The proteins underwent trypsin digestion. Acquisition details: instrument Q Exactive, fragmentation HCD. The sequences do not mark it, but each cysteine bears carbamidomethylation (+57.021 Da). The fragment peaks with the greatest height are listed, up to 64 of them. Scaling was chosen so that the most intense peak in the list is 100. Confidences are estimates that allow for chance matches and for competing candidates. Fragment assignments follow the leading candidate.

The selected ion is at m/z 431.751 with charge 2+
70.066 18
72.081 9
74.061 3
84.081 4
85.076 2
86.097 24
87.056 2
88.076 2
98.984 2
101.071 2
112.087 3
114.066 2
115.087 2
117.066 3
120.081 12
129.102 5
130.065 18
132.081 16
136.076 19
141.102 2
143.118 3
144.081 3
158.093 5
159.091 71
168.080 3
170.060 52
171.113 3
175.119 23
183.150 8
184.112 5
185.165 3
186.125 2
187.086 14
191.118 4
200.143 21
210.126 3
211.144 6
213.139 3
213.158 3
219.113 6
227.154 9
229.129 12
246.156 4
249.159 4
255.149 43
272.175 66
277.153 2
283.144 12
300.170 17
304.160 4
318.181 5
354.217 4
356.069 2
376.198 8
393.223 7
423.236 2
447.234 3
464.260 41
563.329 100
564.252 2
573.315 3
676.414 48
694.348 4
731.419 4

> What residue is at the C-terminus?
Arginine, R.

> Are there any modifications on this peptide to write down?
No reportable modification.

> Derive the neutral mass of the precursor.
861.487 Da, the result of (m/z minus 1.00728) times 2.

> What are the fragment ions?
175.119 y1 | 246.156 y2 | 393.223 y3 | 464.260 y4 | 563.329 y5 | 676.414 y6 | 300.170 b2 | 158.093 y1-NH3 | 229.129 y2-NH3 | 376.198 y3-NH3 | 447.234 y4-NH3 | 272.175 a2 | 423.236 precursor-NH3^2+ | 143.118 VA-CO internal | 171.113 VA internal | 185.165 LV-CO internal | 191.118 AF-CO internal | 213.158 LV internal | 219.113 AF internal | 318.181 VAF internal | 72.081 immonium V | 86.097 immonium L/I | 112.087 immonium R-NH3 | 120.081 immonium F | 159.091 immonium W

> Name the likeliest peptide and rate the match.
1. WLVAFAR - 99%